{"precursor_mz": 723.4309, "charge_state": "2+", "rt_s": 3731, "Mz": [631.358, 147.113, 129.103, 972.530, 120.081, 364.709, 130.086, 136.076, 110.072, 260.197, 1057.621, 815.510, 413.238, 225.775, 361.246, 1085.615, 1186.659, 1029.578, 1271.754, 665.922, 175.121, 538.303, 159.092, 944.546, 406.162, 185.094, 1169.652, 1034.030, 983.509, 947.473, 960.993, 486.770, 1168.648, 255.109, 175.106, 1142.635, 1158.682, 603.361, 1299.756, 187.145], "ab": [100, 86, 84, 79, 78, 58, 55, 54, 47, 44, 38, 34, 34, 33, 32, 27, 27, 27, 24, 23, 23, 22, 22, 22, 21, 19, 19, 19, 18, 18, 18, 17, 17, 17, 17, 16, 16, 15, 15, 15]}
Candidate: N(+0.98)RFVLPPFLTLK (0.99)
Elemental formula: C71H112N16O16
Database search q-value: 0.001
Precursor neutral mass: 1444.847 Da
Identified fragments: 120.081 = Imm-F, 129.103 = y1-H2O, 130.086 = y1-NH3, 147.113 = y1, 255.109 = b2-NH3, 260.197 = y2, 361.246 = y3, 364.709 = b6(2+), 413.238 = b7(2+), 486.770 = b8(2+), 603.361 = a5, 631.358 = b5, 665.922 = y11(2+), 815.510 = y7, 972.530 = b8, 1057.621 = a9, 1085.615 = b9, 1168.648 = b10-H2O, 1169.652 = b10-NH3, 1186.659 = b10, 1271.754 = a11, 1299.756 = b11

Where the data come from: The enzyme used for digestion was trypsin. Note that fragmentation was by HCD.